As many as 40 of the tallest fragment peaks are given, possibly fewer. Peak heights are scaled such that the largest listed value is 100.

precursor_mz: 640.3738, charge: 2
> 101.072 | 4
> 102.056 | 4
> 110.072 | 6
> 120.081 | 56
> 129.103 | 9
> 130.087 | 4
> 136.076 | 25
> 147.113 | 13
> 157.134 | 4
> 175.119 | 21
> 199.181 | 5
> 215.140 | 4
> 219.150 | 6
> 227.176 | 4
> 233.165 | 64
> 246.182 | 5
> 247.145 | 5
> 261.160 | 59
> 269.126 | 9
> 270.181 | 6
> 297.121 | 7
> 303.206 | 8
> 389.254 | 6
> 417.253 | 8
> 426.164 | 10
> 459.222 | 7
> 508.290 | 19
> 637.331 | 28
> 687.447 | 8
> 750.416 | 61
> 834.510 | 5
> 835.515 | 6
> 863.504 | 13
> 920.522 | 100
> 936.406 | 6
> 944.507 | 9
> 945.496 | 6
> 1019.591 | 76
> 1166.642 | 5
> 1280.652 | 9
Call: LFVGILESFVR
P(correct): 99%
Formula: C62H98N14O15
Monoisotopic mass: 1278.7336 Da
Intensity explained: 76%
Cleavages seen: 7 of 10
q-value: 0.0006
Protein match: ubiquitinyl hydrolase 1 (Tb09.211.4910, Q38D19)
Residues: 273-283
Measured neutral mass: 1278.733 Da
Ions assigned:
immonium E 102.056
immonium F 120.081
y1 175.119
int(IL-CO) 199.181
int(FV-CO) 219.150
int(IL) 227.176
a2 233.165
int(FV) 247.145
b2 261.160
int(VGI) 270.181
a4 389.254
b4 417.253
y4 508.290
y5 637.331
y6 750.416
y7 863.504
y8 920.522
y9 1019.591

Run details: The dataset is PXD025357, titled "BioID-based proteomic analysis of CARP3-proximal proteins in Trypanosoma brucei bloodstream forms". The biological material was derived from Trypanosoma brucei. The sample: material: cells; time: bloodstream form. The digesting enzyme was trypsin. Data acquired on Q Exactive. Note that fragments of known charge are reported as if singly charged.